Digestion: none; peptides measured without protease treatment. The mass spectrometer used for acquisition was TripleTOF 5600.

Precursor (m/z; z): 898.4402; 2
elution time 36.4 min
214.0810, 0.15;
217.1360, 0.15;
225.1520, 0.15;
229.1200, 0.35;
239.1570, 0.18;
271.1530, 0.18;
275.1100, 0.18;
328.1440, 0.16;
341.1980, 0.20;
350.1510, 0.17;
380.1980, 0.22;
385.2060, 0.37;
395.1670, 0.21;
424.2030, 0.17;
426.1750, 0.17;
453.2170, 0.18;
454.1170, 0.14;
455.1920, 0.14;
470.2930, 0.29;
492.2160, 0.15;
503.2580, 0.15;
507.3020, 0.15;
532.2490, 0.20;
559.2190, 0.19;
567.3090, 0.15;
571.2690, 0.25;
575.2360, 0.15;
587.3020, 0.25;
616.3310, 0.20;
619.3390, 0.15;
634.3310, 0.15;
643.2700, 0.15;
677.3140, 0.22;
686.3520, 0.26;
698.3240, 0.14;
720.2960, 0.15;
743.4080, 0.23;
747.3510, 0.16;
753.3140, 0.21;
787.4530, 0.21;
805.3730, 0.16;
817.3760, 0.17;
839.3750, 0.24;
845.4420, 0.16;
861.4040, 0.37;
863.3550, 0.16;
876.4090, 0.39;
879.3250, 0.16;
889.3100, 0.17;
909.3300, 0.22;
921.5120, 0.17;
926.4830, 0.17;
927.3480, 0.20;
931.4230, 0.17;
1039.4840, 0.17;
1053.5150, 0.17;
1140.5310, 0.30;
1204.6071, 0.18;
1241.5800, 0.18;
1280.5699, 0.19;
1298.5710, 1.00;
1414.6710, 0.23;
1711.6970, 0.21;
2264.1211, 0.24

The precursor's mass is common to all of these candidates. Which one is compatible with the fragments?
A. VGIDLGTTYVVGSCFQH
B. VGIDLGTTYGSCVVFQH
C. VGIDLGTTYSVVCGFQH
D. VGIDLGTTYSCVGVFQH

D - VGIDLGTTYSCVGVFQH. Count the b and y ions that match: 6 for A, 6 for B, 6 for C and 8 for D.

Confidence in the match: very strong
Annotated peaks:
m/z 385.2060: b4
m/z 587.3020: y5
m/z 686.3520: y6
m/z 876.4090: y8
m/z 1039.4840: y9
m/z 1140.5310: y10
m/z 1241.5800: y11
m/z 1280.5699: y12-H2O
m/z 1298.5710: y12